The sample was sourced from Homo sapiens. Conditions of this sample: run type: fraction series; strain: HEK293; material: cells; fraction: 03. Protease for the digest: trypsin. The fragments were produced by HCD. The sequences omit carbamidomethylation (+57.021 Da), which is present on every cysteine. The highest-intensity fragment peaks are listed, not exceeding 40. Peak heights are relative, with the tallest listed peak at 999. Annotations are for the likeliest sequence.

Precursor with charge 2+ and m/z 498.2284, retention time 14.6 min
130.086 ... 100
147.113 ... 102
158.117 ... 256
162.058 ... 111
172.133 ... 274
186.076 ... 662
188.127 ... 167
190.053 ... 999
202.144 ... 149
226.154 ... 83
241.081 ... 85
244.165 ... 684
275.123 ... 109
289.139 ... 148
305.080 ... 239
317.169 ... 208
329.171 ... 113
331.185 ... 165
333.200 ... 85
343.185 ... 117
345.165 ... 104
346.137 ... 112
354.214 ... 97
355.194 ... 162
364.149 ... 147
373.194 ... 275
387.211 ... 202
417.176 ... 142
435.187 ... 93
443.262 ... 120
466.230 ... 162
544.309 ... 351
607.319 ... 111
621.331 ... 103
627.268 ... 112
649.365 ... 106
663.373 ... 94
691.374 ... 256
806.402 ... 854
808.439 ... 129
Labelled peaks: 147.113 (y1 +K) | 244.165 (y2 +P) | 443.262 (y4 +AQ) | 544.309 (y5 +T) | 691.374 (y6 +F) | 806.402 (y7 +D) | 190.053 (b1 +(ac)-M(ox)) | 305.080 (b2 +D) | 130.086 (y1-NH3) | 226.154 (y2-H2O) | 354.214 (y3-H2O) | 355.194 (y3-NH3) | 241.081 (b2-CH4SO) | 162.058 (a1) | 466.230 (prec-CH4SO^2) | 346.137 (internal DFT-H2O) | 364.149 (internal DFT) | 435.187 (internal DFTA)
Interpretation: (ac)-M(ox)DFTAQPK (confidence 99%)
Mods: acetylation on the N-terminus and oxidation on M1; Molecular formula: C43H66N10O15S; Theoretical neutral mass: 994.4430 Da; Precursor mass error: -0.7 ppm; Observed mass: 994.442 Da; Order not shown by the fragments: A5-Q6